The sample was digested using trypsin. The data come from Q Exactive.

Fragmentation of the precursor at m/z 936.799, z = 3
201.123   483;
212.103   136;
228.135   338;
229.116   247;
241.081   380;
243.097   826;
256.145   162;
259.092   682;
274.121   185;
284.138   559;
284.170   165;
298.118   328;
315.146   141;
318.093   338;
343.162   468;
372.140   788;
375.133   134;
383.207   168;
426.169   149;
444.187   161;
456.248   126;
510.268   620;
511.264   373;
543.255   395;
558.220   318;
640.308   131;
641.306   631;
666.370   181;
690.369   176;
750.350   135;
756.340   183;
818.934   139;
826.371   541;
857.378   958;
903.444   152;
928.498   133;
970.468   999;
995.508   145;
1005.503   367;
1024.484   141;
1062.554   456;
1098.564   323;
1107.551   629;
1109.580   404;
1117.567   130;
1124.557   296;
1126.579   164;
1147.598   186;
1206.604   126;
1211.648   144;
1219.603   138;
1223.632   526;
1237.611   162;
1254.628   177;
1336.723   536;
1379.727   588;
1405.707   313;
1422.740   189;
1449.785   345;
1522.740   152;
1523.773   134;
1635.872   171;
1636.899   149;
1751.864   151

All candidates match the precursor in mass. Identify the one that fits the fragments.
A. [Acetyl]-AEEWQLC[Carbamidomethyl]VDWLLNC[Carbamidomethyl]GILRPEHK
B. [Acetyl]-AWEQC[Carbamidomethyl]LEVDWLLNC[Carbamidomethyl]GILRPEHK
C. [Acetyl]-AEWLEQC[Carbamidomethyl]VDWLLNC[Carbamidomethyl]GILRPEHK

A
Totals of matched b and y ions: 12 for A, 9 for B and 10 for C.

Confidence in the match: 90%
Explained peaks: 243.097 -> b2, 284.170 -> y2, 372.140 -> b3, 375.133 -> internal C[Carbamidomethyl]VD, 383.207 -> internal RPE, 444.187 -> internal EWQ, 510.268 -> y4, 558.220 -> b4, 666.370 -> y5, 1005.503 -> y16 2+, 1109.580 -> y9, 1117.567 -> y18-NH3 2+, 1206.604 -> y10-NH3, 1223.632 -> y10, 1336.723 -> y11, 1449.785 -> y12, 1635.872 -> y13